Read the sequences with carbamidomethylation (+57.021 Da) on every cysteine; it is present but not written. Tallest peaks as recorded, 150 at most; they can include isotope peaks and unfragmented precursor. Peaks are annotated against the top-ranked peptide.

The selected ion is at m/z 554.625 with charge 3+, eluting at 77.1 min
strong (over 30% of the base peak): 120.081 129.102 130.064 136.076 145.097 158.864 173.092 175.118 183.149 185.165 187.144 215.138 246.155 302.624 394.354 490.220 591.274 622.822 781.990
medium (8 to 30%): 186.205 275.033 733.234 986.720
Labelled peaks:
mz,ion
175.118,y1
246.155,y2
490.220,y4
591.274,y5
173.092,b2
145.097,a2
Peptide: TALTLTVEELTDEAR (0.90)
Molecular formula: C70H120N18O28
Matched intensity: 30%
Bonds covered: 5 of 14
From protein: Dolichyl-diphosphooligosaccharide--protein glycosyltransferase subunit 1 (ASPBRDRAFT_368215, A0A1L9UUP9)
Species: Aspergillus brasiliensis
Neutral mass: 1660.853 Da
Order not shown by the fragments: T1-A2, L3-L10, D12-E13

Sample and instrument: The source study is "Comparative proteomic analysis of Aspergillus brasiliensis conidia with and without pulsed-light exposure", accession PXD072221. Biological source: Aspergillus brasiliensis CBS 101740. Digested with trypsin. Note that the instrument was Q Exactive HF.